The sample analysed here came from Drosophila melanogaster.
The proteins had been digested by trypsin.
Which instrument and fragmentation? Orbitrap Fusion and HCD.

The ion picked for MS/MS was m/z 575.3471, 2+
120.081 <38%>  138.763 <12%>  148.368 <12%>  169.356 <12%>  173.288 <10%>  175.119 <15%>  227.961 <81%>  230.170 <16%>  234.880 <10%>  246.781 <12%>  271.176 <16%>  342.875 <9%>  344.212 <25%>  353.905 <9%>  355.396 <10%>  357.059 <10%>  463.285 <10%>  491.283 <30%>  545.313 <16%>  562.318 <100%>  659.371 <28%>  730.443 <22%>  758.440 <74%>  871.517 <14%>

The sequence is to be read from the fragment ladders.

At charge 2+, a precursor m/z of 575.3471 gives a neutral mass of 1148.680 Da.

b fragments, read from the N-terminus, starting with one proton (1.007):
b1 344.212: +343.205 = N with the terminal +229.16
b2 491.283: +147.071 = F
b3 562.318: +71.035 = A
b4 659.371: +97.053 = P
b5 758.440: +99.069 = V
b6 871.517: +113.077 = L/I
What remains between the final b ion and the whole peptide (MH+, less water)? 260.16 = a gap that could be F + L/I

Combined: [TMT6plex]-NFAPVL{260.16}. These steps give only the mass of each gap. Any L could be I.

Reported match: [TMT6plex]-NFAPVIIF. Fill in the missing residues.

IF accounts for the 260.16 gap (calc. 260.152).
The whole peptide comes to 1148.680 Da, against 1148.680 measured.

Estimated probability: 0.98
Fragment matches: 562.318 is b3 | 758.440 is b5 | 120.081 is imm F | 491.283 is b2 | 659.371 is b4 | 344.212 is b1 | 730.443 is a5 | 230.170 is cleaved tag | 871.517 is b6 | 463.285 is a2